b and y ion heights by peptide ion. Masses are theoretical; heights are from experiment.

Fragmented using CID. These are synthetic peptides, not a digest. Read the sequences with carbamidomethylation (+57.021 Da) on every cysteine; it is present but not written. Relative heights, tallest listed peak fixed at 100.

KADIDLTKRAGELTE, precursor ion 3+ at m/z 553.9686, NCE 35
1004.537	1 <y9>
903.489	2 <y8>
885.504	2 <b8>
775.394	4 <y7>
766.402	69 <y14 2+>
757.409	100 <b7>
756.923	81 <b14 2+>
730.883	19 <y13 2+>
706.399	43 <b13 2+>
673.370	9 <y12 2+>
656.361	5 <b6>
649.857	12 <b12 2+>
619.293	2 <y6>
616.828	3 <y11 2+>
585.336	2 <b11 2+>
559.314	45 <y10 2+>
543.277	13 <b5>
521.306	4 <b9 2+>
502.772	3 <y9 2+>
491.235	1 <y4>
452.248	2 <y8 2+>
443.256	2 <b8 2+>
428.250	3 <b4>
379.208	2 <b7 2+>
362.192	2 <y3>
315.166	3 <b3>
249.108	15 <y2>

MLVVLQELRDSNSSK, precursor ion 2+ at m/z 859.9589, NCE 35
1572.805	45 <b14>
1485.773	35 <b13>
1474.786	25 <y13>
1398.741	35 <b12>
1375.718	20 <y12>
1284.698	25 <b11>
1276.649	65 <y11>
1197.666	100 <b10>
1163.565	70 <y10>
1082.639	55 <b9>
1035.506	85 <y9>
926.538	20 <b8>
906.464	55 <y8>
813.454	55 <b7>
794.439	60 <y14 2+>
793.380	85 <y7>
786.906	65 <b14 2+>
743.390	45 <b13 2+>
737.897	40 <y13 2+>
688.362	90 <y12 2+>
684.411	10 <b6>
642.853	15 <b11 2+>
638.828	35 <y11 2+>
637.279	55 <y6>
599.337	15 <b10 2+>
582.286	5 <y10 2+>
556.353	20 <b5>
541.823	10 <b9 2+>
522.252	75 <y5>
453.736	10 <y8 2+>
443.269	25 <b4>
435.220	10 <y4>
397.194	10 <y7 2+>
344.200	45 <b3>
321.177	15 <y3>
245.132	10 <b2>

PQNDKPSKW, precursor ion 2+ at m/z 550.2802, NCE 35
1002.500	2 <y8>
895.463	11 <b8>
874.442	32 <y7>
767.368	6 <b7>
760.399	6 <y6>
680.336	2 <b6>
645.372	27 <y5>
583.283	15 <b5>
517.277	25 <y4>
501.754	12 <y8 2+>
455.188	34 <b4>
448.235	100 <b8 2+>
437.725	3 <y7 2+>
420.224	3 <y3>
340.672	2 <b6 2+>
340.162	5 <b3>
333.192	3 <y2>
226.119	15 <b2>
205.097	3 <y1>

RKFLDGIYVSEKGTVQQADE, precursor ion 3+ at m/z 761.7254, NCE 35
1290.617	2 <y12>
1191.549	6 <y11>
1104.517	2 <y10>
1092.620	3 <b9>
1068.558	16 <b19 2+>
1011.044	56 <b18 2+>
993.552	3 <b8>
975.474	47 <y9>
911.497	52 <b16 2+>
847.379	100 <y8>
830.488	4 <b7>
812.397	2 <y15 2+>
797.933	7 <b14 2+>
790.358	3 <y7>
783.886	1 <y14 2+>
747.409	3 <b13 2+>
727.344	2 <y13 2+>
718.898	14 <b12 2+>
717.404	2 <b6>
689.310	5 <y6>
660.383	7 <b5>
654.851	9 <b11 2+>
645.812	5 <y12 2+>
596.278	3 <y11 2+>
590.242	20 <y5>
546.814	9 <b9 2+>
497.279	4 <b8 2+>
488.241	2 <y9 2+>
462.183	6 <y4>
415.748	2 <b7 2+>
334.124	4 <y3>
263.087	4 <y2>

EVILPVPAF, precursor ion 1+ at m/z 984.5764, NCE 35
819.497	33 <b8>
756.465	9 <y7>
748.460	2 <b7>
651.408	100 <b6>
643.381	26 <y6>
552.339	9 <b5>
530.297	82 <y5>
455.286	17 <b4>
342.202	5 <b3>
334.176	30 <y3>

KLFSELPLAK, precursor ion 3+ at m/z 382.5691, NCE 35
718.413	20 <b6>
605.329	46 <b5>
541.371	9 <y5>
509.303	2 <y9 2+>
500.297	2 <b9 2+>
476.287	2 <b4>
464.779	1 <b8 2+>
452.761	2 <y8 2+>
428.287	100 <y4>
408.237	3 <b7 2+>
389.255	2 <b3>
359.710	30 <b6 2+>
331.234	4 <y3>
303.168	4 <b5 2+>
271.189	6 <y5 2+>
218.150	1 <y2>
214.647	46 <y4 2+>
147.113	1 <y1>

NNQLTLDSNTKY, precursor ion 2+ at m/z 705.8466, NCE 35
1229.612	5 <b11>
1182.600	20 <y10>
1101.517	46 <b10>
1054.542	58 <y9>
1000.469	7 <b9>
941.457	100 <y8>
886.427	7 <b8>
840.410	46 <y7>
799.394	25 <b7>
727.326	53 <y6>
684.367	21 <b6>
648.825	5 <y11 2+>
615.310	26 <b11 2+>
612.299	35 <y5>
591.804	9 <y10 2+>
571.283	18 <b5>
525.267	14 <y4>
471.232	8 <y8 2+>
470.236	44 <b4>
411.224	7 <y3>
357.152	28 <b3>
310.176	13 <y2>
229.093	8 <b2>

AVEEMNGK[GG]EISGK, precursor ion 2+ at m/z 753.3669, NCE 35
1359.621	5 <b12>
1335.621	17 <y11>
1302.599	23 <b11>
1215.567	50 <b10>
1206.578	31 <y10>
1102.483	21 <b9>
1077.536	59 <y9>
973.441	25 <b8>
946.495	100 <y8>
832.452	74 <y7>
775.431	16 <y6>
731.303	16 <b7>
717.848	12 <y12 2+>
680.314	3 <b12 2+>
674.281	18 <b6>
668.314	76 <y11 2+>
651.803	1 <b11 2+>
603.793	23 <y10 2+>
560.238	13 <b5>
539.271	12 <y9 2+>
533.293	52 <y5>
473.751	3 <y8 2+>
429.198	22 <b4>
416.730	1 <y7 2+>
404.250	33 <y4>
300.155	8 <b3>
291.166	58 <y3>

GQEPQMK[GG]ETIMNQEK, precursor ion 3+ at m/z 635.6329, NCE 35
1042.462	3 <b8>
992.472	5 <y8>
924.435	2 <y14 2+>
913.420	4 <b7>
879.893	8 <b14 2+>
863.429	12 <y7>
860.406	55 <y13 2+>
815.372	4 <b13 2+>
795.884	100 <y12 2+>
762.381	19 <y6>
751.342	3 <b12 2+>
747.358	2 <y11 2+>
694.321	6 <b11 2+>
683.329	13 <y10 2+>
671.282	12 <b6>
649.297	45 <y5>
628.801	6 <b10 2+>
617.808	34 <y9 2+>
572.259	9 <b9 2+>
540.241	5 <b5>
521.735	9 <b8 2+>
518.257	21 <y4>
496.740	3 <y8 2+>
457.213	5 <b7 2+>
432.218	4 <y7 2+>
412.183	2 <b4>
404.214	3 <y3>
381.694	3 <y6 2+>
325.152	2 <y5 2+>
315.130	16 <b3>
276.155	1 <y2>
186.087	5 <b2>

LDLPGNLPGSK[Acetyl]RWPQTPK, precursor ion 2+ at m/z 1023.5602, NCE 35
1802.955	3 <b16>
1701.907	1 <b15>
1476.796	4 <b13>
1436.801	2 <y12>
1323.717	24 <y11>
1290.716	3 <b12>
1226.664	2 <y10>
1082.611	1 <y8>
967.018	1 <y17 2+>
912.505	3 <y7>
909.505	100 <y16 2+>
901.981	6 <b16 2+>
852.963	29 <y15 2+>
804.436	3 <y14 2+>
756.404	2 <y6>
723.404	2 <b7>
718.904	2 <y12 2+>
662.362	3 <y11 2+>
610.320	1 <b6>
570.325	4 <y5>

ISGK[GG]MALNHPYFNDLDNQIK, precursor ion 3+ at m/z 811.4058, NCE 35
1366.664	13 <y11>
1326.662	3 <b11>
1269.611	4 <y10>
1160.063	24 <y19 2+>
1143.552	15 <b19 2+>
1116.547	46 <y18 2+>
1106.548	8 <y9>
1088.036	15 <y17 2+>
1087.010	10 <b18 2+>
1066.546	17 <b9>
1022.981	1 <b17 2+>
966.967	100 <y16 2+>
965.959	15 <b16 2+>
959.479	15 <y8>
929.487	4 <b8>
908.446	7 <b15 2+>
901.447	49 <y15 2+>
865.928	25 <y14 2+>
851.904	10 <b14 2+>
845.436	7 <y7>
815.444	1 <b7>
794.390	49 <b13 2+>
752.365	11 <y12 2+>
737.369	14 <b12 2+>
730.409	18 <y6>
702.360	17 <b6>
683.836	25 <y11 2+>
663.835	10 <b11 2+>
631.323	10 <b5>
617.325	10 <y5>
582.303	1 <b10 2+>
553.777	1 <y9 2+>
533.777	6 <b9 2+>
502.298	24 <y4>
500.283	13 <b4>
480.243	1 <y8 2+>
465.247	3 <b8 2+>
423.222	1 <y7 2+>
408.226	1 <b7 2+>
388.255	3 <y3>
365.708	1 <y6 2+>
260.197	1 <y2>

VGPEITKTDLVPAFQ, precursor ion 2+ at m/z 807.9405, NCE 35
1468.805	2 <b14>
1321.736	3 <b13>
1153.646	100 <b11>
1119.604	3 <y10>
1054.578	9 <b10>
1018.557	1 <y9>
941.494	1 <b9>
890.462	1 <y8>
734.906	11 <b14 2+>
729.896	3 <y13 2+>
725.419	3 <b7>
661.372	2 <b13 2+>
561.303	6 <y5>
496.277	1 <b5>
462.235	58 <y4>
294.145	7 <y2>